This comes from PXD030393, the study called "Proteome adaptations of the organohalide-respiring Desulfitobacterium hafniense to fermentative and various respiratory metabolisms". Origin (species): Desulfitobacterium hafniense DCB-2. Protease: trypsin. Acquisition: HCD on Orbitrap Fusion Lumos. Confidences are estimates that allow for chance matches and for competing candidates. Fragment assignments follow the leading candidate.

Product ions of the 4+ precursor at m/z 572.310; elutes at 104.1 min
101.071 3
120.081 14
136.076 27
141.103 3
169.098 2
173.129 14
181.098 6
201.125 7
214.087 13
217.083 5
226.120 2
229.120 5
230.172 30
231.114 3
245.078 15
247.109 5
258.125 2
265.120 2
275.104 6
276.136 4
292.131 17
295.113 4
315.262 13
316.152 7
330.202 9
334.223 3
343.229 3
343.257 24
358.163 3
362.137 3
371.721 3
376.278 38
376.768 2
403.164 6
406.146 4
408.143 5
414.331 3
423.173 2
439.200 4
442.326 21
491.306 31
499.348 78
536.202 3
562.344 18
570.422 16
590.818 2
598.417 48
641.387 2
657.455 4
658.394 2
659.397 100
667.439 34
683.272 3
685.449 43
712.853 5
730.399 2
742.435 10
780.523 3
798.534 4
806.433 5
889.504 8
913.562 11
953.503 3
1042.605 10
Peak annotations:
y1	376.278
y2	491.306
y3	562.344
y4	659.397
y4²⁺	330.202
y5	806.433
y6	953.503
b1	343.257
b2	442.326
b3	499.348
b4	598.417
b5	685.449
b6	798.534
b7	913.562
b8	1042.605
y4-H2O	641.387
y5-CH4SO	742.435
y6-CH4SO	889.504
b5-H2O	667.439
b6-H2O	780.523
a1	315.262
a2	414.331
a4	570.422
a5	657.455
internal PA-CO	141.103
internal PA	169.098
internal SL-CO	173.129
internal SL	201.125
internal DE-CO	217.083
internal LD	229.120
internal DE	245.078
internal QF	276.136
internal YQ	292.131
internal FM[Oxidation]	295.113
internal SLD	316.152
internal LDE	358.163
internal DEY	408.143
internal QFM[Oxidation]	423.173
internal YQF	439.200
internal DEYQ	536.202
imm. Q	101.071
imm. F	120.081
imm. Y	136.076
tag ion	230.172
Candidates: {"[TMT6plex]-IVGVSLDEYQFM[Oxidation]PADK[TMT6plex]": "99%"}
Modified residues: a TMT 6/10/11-plex tag on the N-terminus, oxidation on M12 and a TMT 6/10/11-plex tag on K16
Theoretical neutral mass: 2285.2019 Da
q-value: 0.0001
Neutral mass: 2285.211 Da
Order not fixed by the main ion series: Y9-Q10